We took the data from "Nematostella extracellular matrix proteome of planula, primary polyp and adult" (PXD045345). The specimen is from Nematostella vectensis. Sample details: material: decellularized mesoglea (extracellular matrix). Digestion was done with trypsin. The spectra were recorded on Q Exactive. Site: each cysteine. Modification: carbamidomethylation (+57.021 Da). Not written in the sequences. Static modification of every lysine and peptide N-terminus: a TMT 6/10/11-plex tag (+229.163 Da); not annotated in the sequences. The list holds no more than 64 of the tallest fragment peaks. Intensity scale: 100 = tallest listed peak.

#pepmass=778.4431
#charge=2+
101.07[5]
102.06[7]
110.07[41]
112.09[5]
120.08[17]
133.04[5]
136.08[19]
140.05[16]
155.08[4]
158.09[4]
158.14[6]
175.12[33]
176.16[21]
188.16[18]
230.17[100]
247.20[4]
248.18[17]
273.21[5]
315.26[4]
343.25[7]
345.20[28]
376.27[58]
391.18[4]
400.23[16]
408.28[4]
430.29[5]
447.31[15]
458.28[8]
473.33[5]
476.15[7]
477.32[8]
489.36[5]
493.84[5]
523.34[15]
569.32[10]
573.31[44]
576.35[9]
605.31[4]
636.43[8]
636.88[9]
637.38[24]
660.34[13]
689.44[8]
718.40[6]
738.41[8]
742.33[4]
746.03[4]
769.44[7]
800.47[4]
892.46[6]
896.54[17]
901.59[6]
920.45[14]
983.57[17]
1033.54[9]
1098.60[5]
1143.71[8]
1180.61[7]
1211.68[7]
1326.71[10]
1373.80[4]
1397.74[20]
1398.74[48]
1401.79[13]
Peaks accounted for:
* 376.27 = y1+
* 523.34 = y2+
* 636.43 = y3+
* 896.54 = y5+
* 983.57 = y6+
* 1098.60 = y7+
* 1211.68 = y8+
* 345.20 = b1+
* 458.28 = b2+
* 573.31 = b3+
* 660.34 = b4+
* 920.45 = b6+
* 1033.54 = b7+
* 1180.61 = b8+
* 430.29 = a2+
* 892.46 = a6+
* 769.44 = parent-H2O++
* 120.08 = imm F
* 136.08 = imm Y
* 230.17 = whole tag
Putative IDs:
* DLDSPYLFK (99%)
Mods: only the fixed ones; Molecular formula: C68[13C]8H116N12[15N]2O20; Monoisotopic mass: 1554.8699 Da; Precursor mass error: +1.1 ppm; Bonds covered: 7 of 8; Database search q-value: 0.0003; Protein match: Cadherin domain-containing protein (NEMVEDRAFT_v1g89517, A7RQ21); Location: 699-707; Stretches of unproven order: P5-Y6